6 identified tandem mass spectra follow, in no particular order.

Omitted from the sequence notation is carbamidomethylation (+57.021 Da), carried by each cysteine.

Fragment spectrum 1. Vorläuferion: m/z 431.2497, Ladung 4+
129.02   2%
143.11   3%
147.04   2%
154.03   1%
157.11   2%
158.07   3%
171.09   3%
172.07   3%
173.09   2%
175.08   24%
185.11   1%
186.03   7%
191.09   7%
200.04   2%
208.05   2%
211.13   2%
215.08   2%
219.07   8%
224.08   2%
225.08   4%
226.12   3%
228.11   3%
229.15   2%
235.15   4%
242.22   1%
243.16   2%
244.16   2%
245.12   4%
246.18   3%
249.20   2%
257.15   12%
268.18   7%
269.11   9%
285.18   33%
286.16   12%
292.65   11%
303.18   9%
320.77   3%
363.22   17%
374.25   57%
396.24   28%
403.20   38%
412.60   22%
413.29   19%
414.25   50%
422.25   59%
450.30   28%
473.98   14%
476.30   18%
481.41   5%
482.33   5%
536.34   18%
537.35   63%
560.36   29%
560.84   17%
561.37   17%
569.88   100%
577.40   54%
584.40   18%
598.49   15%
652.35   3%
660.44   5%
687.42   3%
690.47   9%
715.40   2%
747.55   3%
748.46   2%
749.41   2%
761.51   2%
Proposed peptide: RVIQREIENPLAQR
Confidence: high
Protein match: Chaperone protein ClpB (clpB, A0A1E7YLA4)
Peaks accounted for: y1-NH3 = 158.07 | y1 = 175.08 | a2 = 228.11 | b4++ = 249.20 | y2-H2O = 285.18 | y5++ = 292.65 | y2 = 303.18 | y3 = 374.25 | y7++ = 414.25 | b9-H2O++ = 560.84 | b9++ = 569.88 | y5 = 584.40

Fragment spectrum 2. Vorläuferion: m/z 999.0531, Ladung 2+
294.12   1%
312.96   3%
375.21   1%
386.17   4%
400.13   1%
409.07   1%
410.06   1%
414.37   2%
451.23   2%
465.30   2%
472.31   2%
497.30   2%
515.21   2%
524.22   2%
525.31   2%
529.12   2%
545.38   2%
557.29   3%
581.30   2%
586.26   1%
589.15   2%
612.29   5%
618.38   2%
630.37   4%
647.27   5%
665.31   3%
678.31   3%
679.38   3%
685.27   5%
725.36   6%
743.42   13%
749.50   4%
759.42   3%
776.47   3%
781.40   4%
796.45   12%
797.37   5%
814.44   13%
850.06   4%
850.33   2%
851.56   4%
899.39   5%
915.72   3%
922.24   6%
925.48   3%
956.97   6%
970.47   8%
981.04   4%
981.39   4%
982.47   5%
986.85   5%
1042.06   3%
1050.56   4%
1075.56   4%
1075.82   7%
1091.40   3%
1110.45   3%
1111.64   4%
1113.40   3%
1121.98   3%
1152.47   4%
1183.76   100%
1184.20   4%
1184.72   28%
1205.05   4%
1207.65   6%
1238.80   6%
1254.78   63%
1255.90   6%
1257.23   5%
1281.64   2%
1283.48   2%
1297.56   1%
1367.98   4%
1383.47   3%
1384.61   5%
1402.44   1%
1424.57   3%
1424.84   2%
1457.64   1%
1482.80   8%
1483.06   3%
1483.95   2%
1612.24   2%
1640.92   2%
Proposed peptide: SGGALEDIAPTLLTLMGLPK
Confidence: fairly high
Peaks accounted for: b5 = 386.17 | y4 = 414.37 | b6-H2O = 497.30 | b6 = 515.21 | y5 = 545.38 | b7-H2O = 612.29 | b7 = 630.37 | b8-H2O = 725.36 | b8 = 743.42 | y7 = 759.42 | b9-H2O = 796.45 | b9-H2O isotope = 797.37 | b9 = 814.44 | y11 = 1183.76 | b13 = 1238.80 | y12 = 1254.78 | y12 isotope = 1255.90 | y13 = 1367.98 | b17 = 1640.92

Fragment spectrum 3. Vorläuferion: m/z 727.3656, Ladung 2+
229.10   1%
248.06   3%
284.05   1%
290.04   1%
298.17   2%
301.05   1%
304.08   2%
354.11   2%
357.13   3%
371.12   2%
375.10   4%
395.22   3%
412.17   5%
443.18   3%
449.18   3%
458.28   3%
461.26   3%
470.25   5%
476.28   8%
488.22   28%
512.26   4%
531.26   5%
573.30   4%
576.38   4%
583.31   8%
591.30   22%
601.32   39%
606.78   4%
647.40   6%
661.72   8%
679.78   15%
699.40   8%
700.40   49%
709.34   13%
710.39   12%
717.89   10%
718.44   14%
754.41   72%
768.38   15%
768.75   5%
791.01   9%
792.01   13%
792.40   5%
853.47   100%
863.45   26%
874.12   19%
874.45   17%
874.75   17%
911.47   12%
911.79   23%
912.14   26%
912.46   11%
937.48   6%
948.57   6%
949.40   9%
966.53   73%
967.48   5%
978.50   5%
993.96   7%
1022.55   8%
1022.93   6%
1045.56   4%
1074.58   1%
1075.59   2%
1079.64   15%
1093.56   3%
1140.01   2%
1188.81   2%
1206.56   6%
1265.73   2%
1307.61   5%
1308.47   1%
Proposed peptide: GMDALIVYDDLTK
Confidence: high
Protein match: ATP synthase subunit alpha (atpA, A0A1E7YX58)
Peaks accounted for: y2 = 248.06 | b3 = 304.08 | b4-H2O = 357.13 | b4 = 375.10 | y4-H2O = 458.28 | b5-H2O = 470.25 | y4 = 476.28 | b5 = 488.22 | b6-H2O = 583.31 | y5 = 591.30 | b6 = 601.32 | b7 = 700.40 | precursor-H2O++ = 718.44 | y6 = 754.41 | y7 = 853.47 | b8 = 863.45 | y8-H2O = 948.57 | y8 = 966.53 | y8 isotope = 967.48 | b9 = 978.50 | b10-H2O = 1075.59 | y9 = 1079.64 | b10 = 1093.56 | b11 = 1206.56 | y11 = 1265.73 | b12 = 1307.61 | b12 isotope = 1308.47

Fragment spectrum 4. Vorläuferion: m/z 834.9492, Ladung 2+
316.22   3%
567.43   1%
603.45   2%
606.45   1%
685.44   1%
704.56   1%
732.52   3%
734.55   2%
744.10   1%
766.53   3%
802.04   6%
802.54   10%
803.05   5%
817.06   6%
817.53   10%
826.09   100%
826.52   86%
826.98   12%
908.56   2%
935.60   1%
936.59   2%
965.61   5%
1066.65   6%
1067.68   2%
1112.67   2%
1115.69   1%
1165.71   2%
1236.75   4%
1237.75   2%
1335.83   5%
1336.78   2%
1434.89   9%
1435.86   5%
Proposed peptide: HPVVAVTGSSGAGTTTVK
Confidence: high
Protein match: Phosphoribulokinase (BAE27_08340, A0A1E7YM60)
Peaks accounted for: b3-H2O = 316.22 | b6 = 603.45 | y6 = 606.45 | b7 = 704.56 | y8 = 734.55 | y17++ = 766.53 | precursor-H2O++ = 826.09 | y10 = 908.56 | b10 = 935.60 | y11 = 965.61 | y12 = 1066.65 | y12 isotope = 1067.68 | y13 = 1165.71 | y14 = 1236.75 | y14 isotope = 1237.75 | y15 = 1335.83 | y15 isotope = 1336.78 | y16 = 1434.89 | y16 isotope = 1435.86

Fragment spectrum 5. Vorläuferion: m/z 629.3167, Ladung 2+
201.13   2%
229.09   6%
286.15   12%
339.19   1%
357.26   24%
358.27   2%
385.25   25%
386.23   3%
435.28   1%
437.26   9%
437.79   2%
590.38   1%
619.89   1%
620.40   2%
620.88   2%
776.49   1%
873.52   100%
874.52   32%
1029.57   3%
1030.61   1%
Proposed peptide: VEGVPGEVQMGR
Confidence: fairly high
Protein match: Chaperone protein ClpB (clpB, A0A1E7YLA4)
Peaks accounted for: a2 = 201.13 | b2 = 229.09 | b3 = 286.15 | a4 = 357.26 | b4 = 385.25 | b4 isotope = 386.23 | y8++ = 437.26 | y5 = 590.38 | precursor-H2O++ = 620.40 | y8 = 873.52 | y8 isotope = 874.52 | y10 = 1029.57 | y10 isotope = 1030.61

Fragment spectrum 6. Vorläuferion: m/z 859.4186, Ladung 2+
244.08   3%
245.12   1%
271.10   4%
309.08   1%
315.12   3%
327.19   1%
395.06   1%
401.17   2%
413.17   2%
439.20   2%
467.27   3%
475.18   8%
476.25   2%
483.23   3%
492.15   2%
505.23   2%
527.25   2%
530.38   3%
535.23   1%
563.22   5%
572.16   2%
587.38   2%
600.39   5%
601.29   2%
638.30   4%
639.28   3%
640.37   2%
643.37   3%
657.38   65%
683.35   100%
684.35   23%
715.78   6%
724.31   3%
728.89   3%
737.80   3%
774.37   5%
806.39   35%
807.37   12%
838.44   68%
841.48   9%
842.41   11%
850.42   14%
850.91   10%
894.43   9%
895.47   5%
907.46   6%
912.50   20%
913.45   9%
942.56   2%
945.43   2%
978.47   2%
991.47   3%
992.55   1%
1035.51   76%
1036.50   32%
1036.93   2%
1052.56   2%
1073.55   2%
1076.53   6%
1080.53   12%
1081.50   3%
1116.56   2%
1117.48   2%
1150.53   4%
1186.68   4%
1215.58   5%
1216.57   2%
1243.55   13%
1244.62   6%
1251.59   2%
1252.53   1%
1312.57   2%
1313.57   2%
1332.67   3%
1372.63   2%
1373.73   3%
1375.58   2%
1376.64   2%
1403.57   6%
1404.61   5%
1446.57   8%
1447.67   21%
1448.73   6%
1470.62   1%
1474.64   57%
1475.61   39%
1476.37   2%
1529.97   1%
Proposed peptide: GGRPVTDGATPAYCAPK
Confidence: high
Peaks accounted for: y2 = 244.08 | b3 = 271.10 | y3 = 315.12 | b5 = 467.27 | y4 = 475.18 | y4 isotope = 476.25 | y5 = 638.30 | b7 = 683.35 | b7 isotope = 684.35 | y14++ = 724.31 | y7 = 806.39 | y7 isotope = 807.37 | precursor-H2O++ = 850.42 | b10-H2O = 894.43 | y8 = 907.46 | b10 = 912.50 | b10 isotope = 913.45 | b11-H2O = 991.47 | y10 = 1035.51 | y10 isotope = 1036.50 | b12 = 1080.53 | b12 isotope = 1081.50 | y11 = 1150.53 | a13 = 1215.58 | b13 = 1243.55 | b13 isotope = 1244.62 | y13-H2O = 1332.67 | a14 = 1375.58 | b14 = 1403.57 | b14 isotope = 1404.61 | a15 = 1446.57 | y14 = 1447.67 | y14 isotope = 1448.73 | b15 = 1474.64 | b15 isotope = 1475.61

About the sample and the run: The sample is from Acidithiobacillus caldus. Proteins were subjected to digestion with trypsin. Instrument of acquisition: LTQ Orbitrap Elite. Fragment tolerance: 0.5 m/z.